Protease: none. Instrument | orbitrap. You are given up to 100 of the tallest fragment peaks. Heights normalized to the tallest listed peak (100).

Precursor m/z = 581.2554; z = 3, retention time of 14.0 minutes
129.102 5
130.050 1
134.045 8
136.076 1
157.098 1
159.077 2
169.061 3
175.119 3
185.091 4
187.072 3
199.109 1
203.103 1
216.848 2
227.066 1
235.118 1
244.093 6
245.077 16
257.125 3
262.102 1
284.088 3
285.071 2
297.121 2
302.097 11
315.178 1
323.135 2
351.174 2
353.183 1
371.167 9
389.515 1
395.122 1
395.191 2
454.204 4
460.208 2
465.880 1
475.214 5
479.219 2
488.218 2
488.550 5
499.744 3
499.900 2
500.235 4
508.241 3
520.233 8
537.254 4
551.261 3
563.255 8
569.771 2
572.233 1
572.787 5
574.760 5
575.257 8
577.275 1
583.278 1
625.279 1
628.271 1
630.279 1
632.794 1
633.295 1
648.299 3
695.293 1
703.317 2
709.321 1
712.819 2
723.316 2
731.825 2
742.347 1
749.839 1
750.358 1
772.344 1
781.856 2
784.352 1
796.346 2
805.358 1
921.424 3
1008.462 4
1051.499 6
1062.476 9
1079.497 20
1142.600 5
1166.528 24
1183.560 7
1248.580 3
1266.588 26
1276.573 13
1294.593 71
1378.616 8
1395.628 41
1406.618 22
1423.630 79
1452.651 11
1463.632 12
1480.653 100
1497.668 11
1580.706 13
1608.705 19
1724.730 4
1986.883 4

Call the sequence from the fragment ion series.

Precursor record: m/z 581.2554 | charge 3+ | neutral mass 1740.744 Da.

In the b series, reading runs from the N-terminus and begins at a proton (1.007):
b? 454.204: +453.197 = an unassigned stretch
b? 628.271: +174.067 = tentatively S + S
b? 921.424: +293.153 = a gap that fits H + R (order open)
b? 1008.462: +87.038 = S
b? 1079.497: +71.035 = A
b? 1166.528: +87.031 = S
b? 1294.593: +128.065 = Q
b? 1423.630: +129.037 = E
b? 1480.653: +57.023 = G
b? 1608.705: +128.052 = Q
Gap between the last b ion and the whole peptide (MH+, less water): 115.04 = D

Sequence with mass gaps: (453.197 Da)(174.067 Da)(293.153 Da)SASQEGQD.

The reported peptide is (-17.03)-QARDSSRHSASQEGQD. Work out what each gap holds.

- (-17.03)-QARD: calculated 453.197, observed 453.197
- SS: calculated 174.064, observed 174.067
- RH: calculated 293.160, observed 293.153
The whole peptide comes to 1740.741 Da, against 1740.744 measured.

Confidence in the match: 0.99
Interpreted peaks: 134.045 -> y1; 159.077 -> internal SA; 169.061 -> internal EG-H2O; 187.072 -> internal EG; 244.093 -> y2-H2O; 245.077 -> y2-NH3; 262.102 -> y2; 302.097 -> y3-NH3; 454.204 -> b4; 574.760 -> b11-H2O++; 628.271 -> b6; 703.317 -> b13-H2O++; 731.825 -> b14-H2O++; 796.346 -> b15-NH3++; 921.424 -> b8; 1008.462 -> b9; 1051.499 -> a10; 1062.476 -> b10-NH3; 1079.497 -> b10; 1166.528 -> b11; 1266.588 -> a12; 1276.573 -> b12-H2O; 1294.593 -> b12; 1395.628 -> a13; 1423.630 -> b13; 1452.651 -> a14; 1463.632 -> b14-NH3; 1480.653 -> b14; 1580.706 -> a15; 1608.705 -> b15